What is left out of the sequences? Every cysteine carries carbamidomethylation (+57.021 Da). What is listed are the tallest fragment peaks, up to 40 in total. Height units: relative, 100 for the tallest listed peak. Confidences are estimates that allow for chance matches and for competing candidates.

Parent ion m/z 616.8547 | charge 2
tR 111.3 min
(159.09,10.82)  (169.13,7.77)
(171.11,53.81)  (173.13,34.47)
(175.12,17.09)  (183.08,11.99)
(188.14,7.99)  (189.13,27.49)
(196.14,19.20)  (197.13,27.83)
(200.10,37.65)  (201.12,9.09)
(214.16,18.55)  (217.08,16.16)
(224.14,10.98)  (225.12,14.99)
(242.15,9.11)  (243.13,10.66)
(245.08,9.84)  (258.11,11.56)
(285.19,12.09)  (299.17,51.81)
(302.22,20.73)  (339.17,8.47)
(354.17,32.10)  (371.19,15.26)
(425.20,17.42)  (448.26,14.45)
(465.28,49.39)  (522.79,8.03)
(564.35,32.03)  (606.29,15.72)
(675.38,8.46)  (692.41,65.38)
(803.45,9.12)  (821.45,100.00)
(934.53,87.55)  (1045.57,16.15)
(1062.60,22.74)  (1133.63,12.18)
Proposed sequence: VAQLEQVYIR[Methyl] (90%)
Molecular formula: C56H93N15O16
Precursor mass error: +1.9 ppm
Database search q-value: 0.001
Observed mass: 1231.695 Da
Marked peaks:
(159.09,10.82)[?]  (169.13,7.77)[?]
(171.11,53.81)[b2]  (173.13,34.47)[?]
(175.12,17.09)[?]  (183.08,11.99)[?]
(188.14,7.99)[?]  (189.13,27.49)[y1]
(196.14,19.20)[?]  (197.13,27.83)[?]
(200.10,37.65)[int AQ]  (201.12,9.09)[?]
(214.16,18.55)[int QL-CO]  (217.08,16.16)[?]
(224.14,10.98)[?]  (225.12,14.99)[int LE-H2O]
(242.15,9.11)[int QL]  (243.13,10.66)[int LE]
(245.08,9.84)[?]  (258.11,11.56)[int EQ]
(285.19,12.09)[y2-NH3]  (299.17,51.81)[b3]
(302.22,20.73)[y2]  (339.17,8.47)[?]
(354.17,32.10)[?]  (371.19,15.26)[int QLE]
(425.20,17.42)[?]  (448.26,14.45)[y3-NH3]
(465.28,49.39)[y3]  (522.79,8.03)[y8-H2O 2+]
(564.35,32.03)[y4]  (606.29,15.72)[?]
(675.38,8.46)[y5-NH3]  (692.41,65.38)[y5]
(803.45,9.12)[y6-H2O]  (821.45,100.00)[y6]
(934.53,87.55)[y7]  (1045.57,16.15)[y8-NH3]
(1062.60,22.74)[y8]  (1133.63,12.18)[y9]

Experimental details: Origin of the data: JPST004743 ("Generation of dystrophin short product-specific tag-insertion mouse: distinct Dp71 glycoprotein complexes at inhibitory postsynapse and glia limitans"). Sampled organism(s): Mus musculus. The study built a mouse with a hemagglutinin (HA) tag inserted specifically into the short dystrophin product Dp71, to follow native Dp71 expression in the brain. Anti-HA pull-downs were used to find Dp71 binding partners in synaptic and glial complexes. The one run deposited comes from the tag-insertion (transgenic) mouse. Anti-HA immunoprecipitation of Dp71 complexes from adult mouse brain tissue; LC-MS/MS on a Q Exactive. Cleavage enzyme: trypsin. Instrument = Q Exactive; fragmentation = HCD.